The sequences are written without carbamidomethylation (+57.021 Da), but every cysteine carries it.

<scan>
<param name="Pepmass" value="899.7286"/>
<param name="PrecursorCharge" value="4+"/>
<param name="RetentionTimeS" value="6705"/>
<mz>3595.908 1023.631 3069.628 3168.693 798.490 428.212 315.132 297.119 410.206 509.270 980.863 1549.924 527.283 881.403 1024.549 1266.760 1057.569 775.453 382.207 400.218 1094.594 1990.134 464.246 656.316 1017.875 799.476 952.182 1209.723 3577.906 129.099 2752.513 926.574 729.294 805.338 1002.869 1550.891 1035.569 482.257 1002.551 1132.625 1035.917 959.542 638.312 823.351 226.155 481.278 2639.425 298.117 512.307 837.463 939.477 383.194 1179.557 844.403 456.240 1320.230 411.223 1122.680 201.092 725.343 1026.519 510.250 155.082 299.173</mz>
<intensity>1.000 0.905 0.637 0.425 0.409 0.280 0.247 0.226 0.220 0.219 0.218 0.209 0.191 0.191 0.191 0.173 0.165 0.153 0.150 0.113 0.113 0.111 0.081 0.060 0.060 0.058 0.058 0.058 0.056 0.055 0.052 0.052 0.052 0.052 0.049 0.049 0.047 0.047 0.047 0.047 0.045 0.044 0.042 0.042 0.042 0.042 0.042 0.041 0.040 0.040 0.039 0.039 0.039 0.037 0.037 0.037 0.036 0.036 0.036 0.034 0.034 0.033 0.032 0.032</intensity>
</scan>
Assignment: EANLVESTLETSGM[+15.9949]KPTELPSVGSVPKPSILVNR
Certainty: probable
Other contenders: none found
Modified residues: oxidation on M14; Chemical formula: C155H263N41O54S; Theoretical neutral mass: 3594.8815 Da; Matched intensity: 77%; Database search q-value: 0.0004; Order taken from the database: E1-A2, S7-T8, T11-K15, P16-L19, P20-V22, P28-R34
Identified fragments:
3595.908 → prec
1023.631 → y9
3069.628 → y29
3168.693 → y30
798.490 → y7
428.212 → b4
315.132 → b3
297.119 → b3-18
410.206 → b4-18
509.270 → b5-18
980.863 → y28(3+)
1549.924 → y15
527.283 → b5
1266.760 → y12
775.453 → y15(2+)
400.218 → a4
1094.594 → y31(3+)
1990.134 → y19
656.316 → b6
1209.723 → y11
2752.513 → y26
926.574 → y8
1132.625 → y32(3+)
638.312 → b6-18
226.155 → internal KP
2639.425 → y25
837.463 → y24(3+)
939.477 → b9-18
844.403 → b8
1320.230 → y25(2+)
1122.680 → y10
725.343 → b7-18
510.250 → b5-17
299.173 → internal ANL

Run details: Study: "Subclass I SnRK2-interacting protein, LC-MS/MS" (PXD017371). Sample: Arabidopsis thaliana. The sample: material: seedlings, GFP immunoprecipitate; extract: anti-GFP co-immunoprecipitation. The digesting enzyme was trypsin. Measurements were performed with TripleTOF 5600 as the instrument.